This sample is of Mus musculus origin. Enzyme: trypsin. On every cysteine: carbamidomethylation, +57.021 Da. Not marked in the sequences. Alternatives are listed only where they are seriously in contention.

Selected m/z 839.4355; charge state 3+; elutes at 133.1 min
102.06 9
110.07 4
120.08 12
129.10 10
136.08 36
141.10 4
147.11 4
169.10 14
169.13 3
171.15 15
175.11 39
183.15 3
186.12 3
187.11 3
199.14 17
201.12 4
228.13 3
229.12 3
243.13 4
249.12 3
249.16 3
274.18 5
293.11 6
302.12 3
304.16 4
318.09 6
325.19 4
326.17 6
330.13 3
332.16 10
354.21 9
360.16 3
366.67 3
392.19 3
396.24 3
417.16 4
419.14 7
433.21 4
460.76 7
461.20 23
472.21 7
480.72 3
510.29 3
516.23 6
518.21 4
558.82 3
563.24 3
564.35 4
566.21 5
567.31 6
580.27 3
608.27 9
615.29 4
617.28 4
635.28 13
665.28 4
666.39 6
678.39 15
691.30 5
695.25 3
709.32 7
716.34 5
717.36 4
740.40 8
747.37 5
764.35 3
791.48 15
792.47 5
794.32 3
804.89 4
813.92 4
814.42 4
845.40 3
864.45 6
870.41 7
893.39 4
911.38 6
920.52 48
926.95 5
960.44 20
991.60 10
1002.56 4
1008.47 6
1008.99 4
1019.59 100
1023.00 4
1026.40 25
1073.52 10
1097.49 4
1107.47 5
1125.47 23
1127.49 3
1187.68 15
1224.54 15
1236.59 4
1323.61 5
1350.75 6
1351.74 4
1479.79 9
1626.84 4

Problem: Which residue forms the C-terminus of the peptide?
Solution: Glycine (G)

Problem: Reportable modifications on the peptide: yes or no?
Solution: No.

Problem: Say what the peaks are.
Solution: [(175.11, "y2"), (274.18, "y3"), (186.12, "b2"), (354.21, "b4"), (564.35, "b6"), (678.39, "b7"), (791.48, "b8"), (396.24, "b8(2+)"), (920.52, "b9"), (460.76, "b9(2+)"), (1019.59, "b10"), (510.29, "b10(2+)"), (558.82, "b11(2+)"), (1187.68, "b12"), (1350.75, "b13"), (1479.79, "b14"), (740.40, "b14(2+)"), (1626.84, "b15"), (813.92, "b15(2+)"), (864.45, "b16(2+)"), (1023.00, "b19(2+)"), (169.10, "b2-NH3"), (1002.56, "b10-NH3"), (991.60, "a10"), (171.15, "VV-CO internal"), (199.14, "VV internal"), (201.12, "EV-CO internal"), (228.13, "LN internal"), (229.12, "EV internal"), (243.13, "LE internal"), (249.12, "FT internal"), (293.11, "YE internal"), (318.09, "SDD internal"), (325.19, "PLN internal"), (326.17, "EVP internal"), (330.13, "DDV internal"), (332.16, "PAY internal"), (417.16, "SDDV internal"), (419.14, "TSDD internal"), (461.20, "PAYE internal"), (608.27, "PAYEF internal"), (709.32, "PAYEFT internal"), (102.06, "immonium E"), (120.08, "immonium F"), (136.08, "immonium Y"), (814.42, "b15(2+) 13C")]

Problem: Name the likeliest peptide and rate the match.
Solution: KGPAPLNLEVPAYEFTSDDVVVVG - 99%

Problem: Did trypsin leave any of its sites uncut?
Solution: 1; cleavage was missed after K1.